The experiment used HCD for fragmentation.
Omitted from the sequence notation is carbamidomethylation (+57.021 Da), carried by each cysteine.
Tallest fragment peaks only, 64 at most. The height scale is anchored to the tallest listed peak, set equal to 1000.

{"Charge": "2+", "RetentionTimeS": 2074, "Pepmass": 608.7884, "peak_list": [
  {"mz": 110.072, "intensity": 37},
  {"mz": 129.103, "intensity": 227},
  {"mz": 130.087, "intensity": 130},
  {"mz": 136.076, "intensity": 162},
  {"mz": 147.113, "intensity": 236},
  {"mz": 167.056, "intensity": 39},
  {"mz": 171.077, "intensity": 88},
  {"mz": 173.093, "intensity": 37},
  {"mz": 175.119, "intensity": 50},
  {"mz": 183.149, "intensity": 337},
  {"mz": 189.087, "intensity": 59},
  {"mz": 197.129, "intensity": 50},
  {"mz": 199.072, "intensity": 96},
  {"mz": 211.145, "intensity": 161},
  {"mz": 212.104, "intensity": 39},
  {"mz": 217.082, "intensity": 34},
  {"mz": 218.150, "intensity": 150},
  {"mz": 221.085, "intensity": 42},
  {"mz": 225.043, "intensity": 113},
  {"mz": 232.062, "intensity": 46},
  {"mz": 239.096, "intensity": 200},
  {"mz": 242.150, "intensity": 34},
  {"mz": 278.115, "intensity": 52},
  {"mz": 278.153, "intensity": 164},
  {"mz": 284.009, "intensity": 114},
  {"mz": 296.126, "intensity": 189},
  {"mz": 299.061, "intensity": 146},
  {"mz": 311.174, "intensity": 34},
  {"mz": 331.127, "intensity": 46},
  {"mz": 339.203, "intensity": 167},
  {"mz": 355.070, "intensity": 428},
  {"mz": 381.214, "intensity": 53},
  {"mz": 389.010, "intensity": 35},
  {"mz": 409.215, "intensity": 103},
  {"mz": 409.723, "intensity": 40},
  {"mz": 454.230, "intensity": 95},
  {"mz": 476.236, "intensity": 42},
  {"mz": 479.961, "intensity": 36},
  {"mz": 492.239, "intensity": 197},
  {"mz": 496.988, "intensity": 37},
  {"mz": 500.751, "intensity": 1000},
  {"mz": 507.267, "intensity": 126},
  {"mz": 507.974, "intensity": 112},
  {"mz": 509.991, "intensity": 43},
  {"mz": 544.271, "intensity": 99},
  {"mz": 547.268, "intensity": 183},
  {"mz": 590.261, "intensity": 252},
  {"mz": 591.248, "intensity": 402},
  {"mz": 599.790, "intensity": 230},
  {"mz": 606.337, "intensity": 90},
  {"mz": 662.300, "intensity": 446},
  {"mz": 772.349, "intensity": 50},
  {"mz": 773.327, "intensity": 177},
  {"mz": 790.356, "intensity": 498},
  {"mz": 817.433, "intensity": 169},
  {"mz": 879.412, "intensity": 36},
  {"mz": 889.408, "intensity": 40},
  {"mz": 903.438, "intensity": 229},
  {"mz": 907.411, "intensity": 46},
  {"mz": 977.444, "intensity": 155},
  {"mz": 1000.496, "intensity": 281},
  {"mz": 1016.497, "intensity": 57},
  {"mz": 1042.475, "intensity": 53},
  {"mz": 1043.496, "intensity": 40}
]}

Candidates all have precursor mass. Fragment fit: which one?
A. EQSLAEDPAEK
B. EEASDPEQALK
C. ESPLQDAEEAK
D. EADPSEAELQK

C

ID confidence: 99%
Peaks accounted for: y1-H2O 129.103 | y1-NH3 130.087 | y1 147.113 | int. PL-CO 183.149 | a2 189.087 | b2-H2O 199.072 | int. PL 211.145 | b2 217.082 | y2 218.150 | int. LQ 242.150 | b3-H2O 296.126 | int. PLQ 339.203 | int. PLQD 454.230 | y4 476.236 | y9-NH3^2 492.239 | y9^2 500.751 | y10^2 544.271 | y5 547.268 | prec-H2O^2 599.790 | y6 662.300 | y7-H2O 772.349 | y7-NH3 773.327 | y7 790.356 | y8 903.438 | y9 1000.496